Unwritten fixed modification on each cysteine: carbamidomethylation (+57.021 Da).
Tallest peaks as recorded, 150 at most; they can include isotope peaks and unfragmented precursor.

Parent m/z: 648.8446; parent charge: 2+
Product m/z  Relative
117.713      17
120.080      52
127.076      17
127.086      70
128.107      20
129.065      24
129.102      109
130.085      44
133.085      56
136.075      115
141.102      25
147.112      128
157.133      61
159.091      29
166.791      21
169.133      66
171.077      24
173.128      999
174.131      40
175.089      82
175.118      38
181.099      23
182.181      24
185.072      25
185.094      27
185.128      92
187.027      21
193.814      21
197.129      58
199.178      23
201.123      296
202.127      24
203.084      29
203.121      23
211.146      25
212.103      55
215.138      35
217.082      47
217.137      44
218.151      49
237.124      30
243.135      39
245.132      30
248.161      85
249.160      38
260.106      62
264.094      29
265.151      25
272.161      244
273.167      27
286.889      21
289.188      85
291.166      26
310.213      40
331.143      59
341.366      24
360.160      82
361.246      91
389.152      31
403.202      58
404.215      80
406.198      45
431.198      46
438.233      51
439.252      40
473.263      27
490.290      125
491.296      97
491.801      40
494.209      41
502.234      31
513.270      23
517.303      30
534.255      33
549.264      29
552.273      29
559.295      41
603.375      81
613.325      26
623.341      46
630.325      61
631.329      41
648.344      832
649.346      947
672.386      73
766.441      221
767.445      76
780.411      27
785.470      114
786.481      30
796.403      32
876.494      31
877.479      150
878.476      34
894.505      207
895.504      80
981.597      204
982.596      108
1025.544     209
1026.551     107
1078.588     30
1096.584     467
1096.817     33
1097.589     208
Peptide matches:
1. SIAMQYLELTK | 99%
Theoretical neutral mass: 1295.6795 Da
Share of listed intensity explained: 53%
Cleavages seen: 9 of 10
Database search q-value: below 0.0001
Protein match: von Willebrand factor A domain-containing protein 8 (VWA8, A3KMH1)
Precursor neutral mass: 1295.675 Da
Order not shown by the fragments: S1-I2
Annotated peaks:
a2	173.128
y9	1096.584
b2	201.123
b3	272.161
y6	766.441
y8	1025.544
y9 iso1	1097.589
y7	894.505
y7-NH3	877.479
y1	147.112
y4	490.290
imm(Y)	136.075
y1-H2O	129.102
y8 iso1	1026.551
IA internal	185.128
y3	361.246
y2	248.161
AM-CO internal	175.089
y5	603.375
y7 iso1	895.504
y6 iso1	767.445
MQ internal	260.106
IA-CO internal	157.133
AMQ internal	331.143
LT-H2O internal	197.129
b4	403.202
YLE internal	406.198
y1-NH3	130.085
AMQY internal	494.209
a2 iso1	174.131
LE internal	243.135
LT internal	215.138
y7-NH3 iso1	878.476
QYLE internal	534.255
y7-H2O	876.494
AM internal	203.084
b3 iso1	273.167
y4-NH3	473.263
b2 iso1	202.127
y8++	513.270

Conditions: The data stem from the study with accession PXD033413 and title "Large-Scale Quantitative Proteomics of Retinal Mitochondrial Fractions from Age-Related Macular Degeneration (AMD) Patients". Material from Homo sapiens was analysed. Sample details: material: retinal pigment epithelium, organelle-enriched fraction; clinical group: early AMD (Minnesota Grading System stage 2). Digestion protease: trypsin. Mass spectrometer: Orbitrap Fusion Lumos.